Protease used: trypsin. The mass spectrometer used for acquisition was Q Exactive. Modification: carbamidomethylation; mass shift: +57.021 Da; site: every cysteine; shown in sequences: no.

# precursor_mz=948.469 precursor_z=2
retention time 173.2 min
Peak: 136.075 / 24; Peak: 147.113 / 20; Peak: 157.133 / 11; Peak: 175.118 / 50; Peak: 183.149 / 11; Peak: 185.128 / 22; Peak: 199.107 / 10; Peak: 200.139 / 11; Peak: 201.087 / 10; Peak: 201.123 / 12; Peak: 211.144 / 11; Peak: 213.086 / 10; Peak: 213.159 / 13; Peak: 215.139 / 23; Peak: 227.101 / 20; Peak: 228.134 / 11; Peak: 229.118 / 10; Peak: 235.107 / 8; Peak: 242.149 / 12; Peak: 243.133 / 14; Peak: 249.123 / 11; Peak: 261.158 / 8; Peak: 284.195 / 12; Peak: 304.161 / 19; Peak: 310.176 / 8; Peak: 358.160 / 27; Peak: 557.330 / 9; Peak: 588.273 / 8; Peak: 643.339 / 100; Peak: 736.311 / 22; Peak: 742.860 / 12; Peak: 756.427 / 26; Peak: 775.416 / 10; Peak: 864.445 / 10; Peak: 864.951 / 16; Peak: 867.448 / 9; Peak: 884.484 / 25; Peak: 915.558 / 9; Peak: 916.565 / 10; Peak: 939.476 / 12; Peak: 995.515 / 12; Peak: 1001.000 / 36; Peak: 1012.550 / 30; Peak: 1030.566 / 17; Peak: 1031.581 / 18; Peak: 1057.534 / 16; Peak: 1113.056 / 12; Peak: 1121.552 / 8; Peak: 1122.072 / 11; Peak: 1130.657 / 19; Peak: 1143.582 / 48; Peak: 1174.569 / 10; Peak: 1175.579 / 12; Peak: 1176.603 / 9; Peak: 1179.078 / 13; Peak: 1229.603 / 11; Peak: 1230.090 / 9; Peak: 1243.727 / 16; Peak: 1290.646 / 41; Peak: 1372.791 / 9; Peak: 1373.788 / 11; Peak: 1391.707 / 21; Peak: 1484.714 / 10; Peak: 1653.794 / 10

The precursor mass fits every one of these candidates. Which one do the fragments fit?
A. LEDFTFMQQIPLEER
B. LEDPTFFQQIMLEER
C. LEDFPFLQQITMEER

The peptide is LEDFTFMQQIPLEER (A). Tally of matched b and y ions: 12 for A, 5 for B and 6 for C.

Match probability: 99%
Ions assigned: 175.118: y1, 183.149: IP-CO internal, 211.144: IP internal, 215.139: a2, 242.149: QI internal, 243.133: b2, 249.123: FT internal, 304.161: y2, 358.160: b3, 588.273: b5-H2O, 643.339: y5, 756.427: y6, 867.448: y7-NH3, 884.484: y7, 995.515: y8-NH3, 1012.550: y8, 1143.582: y9, 1290.646: y10, 1391.707: y11, 1653.794: y13